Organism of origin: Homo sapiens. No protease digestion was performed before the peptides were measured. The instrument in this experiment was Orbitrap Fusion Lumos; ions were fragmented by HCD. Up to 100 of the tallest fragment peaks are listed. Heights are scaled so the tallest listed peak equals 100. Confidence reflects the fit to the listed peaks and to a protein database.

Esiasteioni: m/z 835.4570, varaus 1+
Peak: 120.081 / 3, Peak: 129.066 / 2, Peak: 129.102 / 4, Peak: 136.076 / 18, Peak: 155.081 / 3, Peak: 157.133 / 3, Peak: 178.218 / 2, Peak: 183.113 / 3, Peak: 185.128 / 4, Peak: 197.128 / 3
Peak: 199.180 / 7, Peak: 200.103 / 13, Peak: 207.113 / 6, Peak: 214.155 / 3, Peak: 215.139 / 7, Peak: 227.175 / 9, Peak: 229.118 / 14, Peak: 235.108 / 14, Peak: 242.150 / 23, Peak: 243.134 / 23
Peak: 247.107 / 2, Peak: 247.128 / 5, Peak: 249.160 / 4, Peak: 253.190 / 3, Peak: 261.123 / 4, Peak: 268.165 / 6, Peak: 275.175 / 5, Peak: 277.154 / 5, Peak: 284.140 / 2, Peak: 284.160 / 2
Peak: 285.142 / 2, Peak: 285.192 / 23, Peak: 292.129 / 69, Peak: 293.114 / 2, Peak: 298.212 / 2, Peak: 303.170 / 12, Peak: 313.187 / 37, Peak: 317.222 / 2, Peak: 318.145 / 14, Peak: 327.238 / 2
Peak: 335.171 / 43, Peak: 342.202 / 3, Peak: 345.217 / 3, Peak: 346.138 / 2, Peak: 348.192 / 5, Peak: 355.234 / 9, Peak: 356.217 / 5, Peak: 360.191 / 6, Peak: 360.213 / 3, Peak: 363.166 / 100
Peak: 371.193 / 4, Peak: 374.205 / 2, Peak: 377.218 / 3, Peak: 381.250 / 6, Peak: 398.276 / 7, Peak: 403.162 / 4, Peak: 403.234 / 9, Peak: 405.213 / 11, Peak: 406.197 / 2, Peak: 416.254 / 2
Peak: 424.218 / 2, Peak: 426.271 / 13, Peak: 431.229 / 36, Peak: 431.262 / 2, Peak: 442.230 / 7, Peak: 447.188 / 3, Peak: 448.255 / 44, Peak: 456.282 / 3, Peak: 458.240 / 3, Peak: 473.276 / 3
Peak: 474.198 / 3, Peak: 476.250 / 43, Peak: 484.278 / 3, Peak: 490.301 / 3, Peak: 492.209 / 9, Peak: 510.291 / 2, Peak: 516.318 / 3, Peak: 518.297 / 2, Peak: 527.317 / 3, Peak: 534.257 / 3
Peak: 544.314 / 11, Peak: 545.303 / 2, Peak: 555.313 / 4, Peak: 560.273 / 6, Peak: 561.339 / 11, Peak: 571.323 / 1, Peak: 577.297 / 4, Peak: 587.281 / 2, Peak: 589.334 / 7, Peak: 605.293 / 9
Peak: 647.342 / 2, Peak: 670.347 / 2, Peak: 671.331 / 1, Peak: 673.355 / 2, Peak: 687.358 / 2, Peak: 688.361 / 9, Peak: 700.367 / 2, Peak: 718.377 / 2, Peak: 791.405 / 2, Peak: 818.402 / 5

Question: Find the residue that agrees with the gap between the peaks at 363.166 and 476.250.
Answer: The residue mass of leucine or isoleucine (L/I) is 113.084, which matches the gap of 113.084.

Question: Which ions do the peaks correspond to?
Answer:
- immonium Y, 136.076
- internal AGA, 200.103
- a2, 207.113
- y2-H2O, 229.118
- b2, 235.108
- internal GAI, 242.150
- y2, 247.128
- b3, 292.129
- internal AIL, 298.212
- internal AGAI, 313.187
- a4, 335.171
- y3-H2O, 342.202
- internal GAIL, 355.234
- internal ILE, 356.217
- y3, 360.213
- b4, 363.166
- a5, 448.255
- b5-H2O, 458.240
- b5, 476.250
- a6, 561.339
- b6-H2O, 571.323
- b6, 589.334
- b7-H2O, 700.367
- b7, 718.377

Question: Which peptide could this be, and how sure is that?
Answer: YAGAILEV
ID confidence: 98%

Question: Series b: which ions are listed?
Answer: b2, b3, b4, b5, b6 and b7.

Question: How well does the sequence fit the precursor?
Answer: The calculated m/z comes out at 835.4560, for an error of +1.2 ppm.

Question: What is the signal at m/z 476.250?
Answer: The ion b5 gives the peak at m/z 476.250; it corresponds to the first 5 residues (YAGAI), charge 1+.

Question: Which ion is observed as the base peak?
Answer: Peak at m/z 363.166, assigned b4: the first 4 residues (YAGA), charge 1+.